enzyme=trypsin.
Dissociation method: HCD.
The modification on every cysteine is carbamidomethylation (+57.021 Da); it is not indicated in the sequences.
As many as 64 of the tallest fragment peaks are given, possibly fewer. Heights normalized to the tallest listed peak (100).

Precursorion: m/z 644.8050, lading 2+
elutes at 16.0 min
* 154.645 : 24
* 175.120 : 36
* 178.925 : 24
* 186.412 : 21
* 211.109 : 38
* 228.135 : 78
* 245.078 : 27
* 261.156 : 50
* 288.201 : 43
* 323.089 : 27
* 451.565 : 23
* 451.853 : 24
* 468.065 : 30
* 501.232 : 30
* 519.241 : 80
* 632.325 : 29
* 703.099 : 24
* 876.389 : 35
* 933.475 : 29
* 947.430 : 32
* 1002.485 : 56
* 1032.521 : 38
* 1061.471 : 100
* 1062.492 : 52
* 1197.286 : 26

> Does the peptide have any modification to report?
None.

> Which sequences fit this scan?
{"VQNADEIEENK": "99%"}

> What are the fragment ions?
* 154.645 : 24 [?]
* 175.120 : 36 [?]
* 178.925 : 24 [?]
* 186.412 : 21 [?]
* 211.109 : 38 [b2-NH3]
* 228.135 : 78 [b2]
* 245.078 : 27 [int DE]
* 261.156 : 50 [y2]
* 288.201 : 43 [?]
* 323.089 : 27 [?]
* 451.565 : 23 [?]
* 451.853 : 24 [?]
* 468.065 : 30 [?]
* 501.232 : 30 [y4-H2O]
* 519.241 : 80 [y4]
* 632.325 : 29 [y5]
* 703.099 : 24 [?]
* 876.389 : 35 [y7]
* 933.475 : 29 [?]
* 947.430 : 32 [y8]
* 1002.485 : 56 [?]
* 1032.521 : 38 [?]
* 1061.471 : 100 [y9]
* 1062.492 : 52 [?]
* 1197.286 : 26 [?]

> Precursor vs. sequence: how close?
The theoretical value, m/z 644.8044, yields a relative error of +0.9 ppm.

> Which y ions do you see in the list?
y2, y4, y5, y7, y8 and y9.

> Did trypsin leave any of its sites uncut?
It has none.